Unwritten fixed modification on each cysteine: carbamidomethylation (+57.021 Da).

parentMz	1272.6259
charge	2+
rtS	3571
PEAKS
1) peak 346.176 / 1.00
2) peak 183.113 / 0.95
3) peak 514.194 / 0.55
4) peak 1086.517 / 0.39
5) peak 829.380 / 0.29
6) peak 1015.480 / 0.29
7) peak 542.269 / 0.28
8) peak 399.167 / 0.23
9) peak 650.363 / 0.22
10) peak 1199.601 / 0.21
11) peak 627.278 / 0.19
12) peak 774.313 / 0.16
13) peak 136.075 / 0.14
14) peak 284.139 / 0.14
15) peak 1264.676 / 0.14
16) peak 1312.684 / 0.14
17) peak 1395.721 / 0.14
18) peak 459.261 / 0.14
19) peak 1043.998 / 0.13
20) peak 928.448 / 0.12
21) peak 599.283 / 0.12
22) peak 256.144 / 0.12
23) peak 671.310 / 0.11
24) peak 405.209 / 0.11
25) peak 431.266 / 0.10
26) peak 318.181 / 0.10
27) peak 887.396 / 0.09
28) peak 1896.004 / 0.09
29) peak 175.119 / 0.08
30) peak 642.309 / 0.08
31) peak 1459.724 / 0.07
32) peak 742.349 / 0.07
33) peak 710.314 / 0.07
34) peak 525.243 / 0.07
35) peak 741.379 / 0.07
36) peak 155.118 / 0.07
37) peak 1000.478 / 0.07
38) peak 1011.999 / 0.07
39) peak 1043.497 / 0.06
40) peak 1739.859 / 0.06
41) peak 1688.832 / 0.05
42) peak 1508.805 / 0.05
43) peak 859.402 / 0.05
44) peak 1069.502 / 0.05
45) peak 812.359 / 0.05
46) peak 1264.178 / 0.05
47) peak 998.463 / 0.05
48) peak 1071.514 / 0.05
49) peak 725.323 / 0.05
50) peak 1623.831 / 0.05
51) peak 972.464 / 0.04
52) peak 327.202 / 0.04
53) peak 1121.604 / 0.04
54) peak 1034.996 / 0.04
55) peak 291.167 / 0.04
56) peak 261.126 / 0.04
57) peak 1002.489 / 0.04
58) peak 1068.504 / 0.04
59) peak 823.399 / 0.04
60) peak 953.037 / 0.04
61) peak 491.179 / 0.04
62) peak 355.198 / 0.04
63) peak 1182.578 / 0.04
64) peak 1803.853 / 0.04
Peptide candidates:
1. [Delta:H(2)C(2)]-VGYLPWDDIM[Oxidation]LLASVSAEHNGSK (0.85)
2. another sequence or form (0.15)
Theoretical neutral mass: 2543.2366 Da
Mass error: +0.2 ppm
Neutral mass: 2543.237 Da
Residues whose order the peaks leave open: V1-G2, P5-I9, G21-K23
What each peak is: 291.167 y3; 405.209 y4; 542.269 y5; 671.310 y6; 742.349 y7; 829.380 y8; 928.448 y9; 1015.480 y10; 1086.517 y11; 1199.601 y12; 1312.684 y13; 1459.724 y14; 1043.497 y19 2+; 183.113 b2; 346.176 b3; 459.261 b4; 525.243 y5-NH3; 725.323 y7-NH3; 812.359 y8-NH3; 998.463 y10-NH3; 1068.504 y11-H2O; 1182.578 y12-NH3; 1395.721 y14-CH4SO; 1508.805 y15-CH4SO; 1623.831 y16-CH4SO; 155.118 a2; 318.181 a3; 431.266 a4; 256.144 PW-CO internal; 261.126 IM[Oxidation] internal; 284.139 PW internal; 399.167 PWD internal; 491.179 DDIM[Oxidation] internal; 514.194 PWDD internal; 627.278 PWDDI internal; 774.313 PWDDIM[Oxidation] internal; 136.075 Imm-Y; 1043.998 y19 2+ isotope; 1069.502 y11-H2O isotope

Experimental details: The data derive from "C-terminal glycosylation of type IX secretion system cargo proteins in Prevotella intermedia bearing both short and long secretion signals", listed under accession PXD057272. The analysed material came from Prevotella intermedia ATCC 25611 = DSM 20706. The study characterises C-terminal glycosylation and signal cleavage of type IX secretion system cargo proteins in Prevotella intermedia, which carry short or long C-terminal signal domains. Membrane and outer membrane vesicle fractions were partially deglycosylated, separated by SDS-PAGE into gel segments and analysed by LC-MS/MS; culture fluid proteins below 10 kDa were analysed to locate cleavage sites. The sample: strain: ATCC 25611; medium: brain-heart infusion and tryptic soy broth with hemin, vitamin K and cysteine; time: 24 h growth. Proteolysis: trypsin. Spectrometer: Orbitrap Fusion Lumos.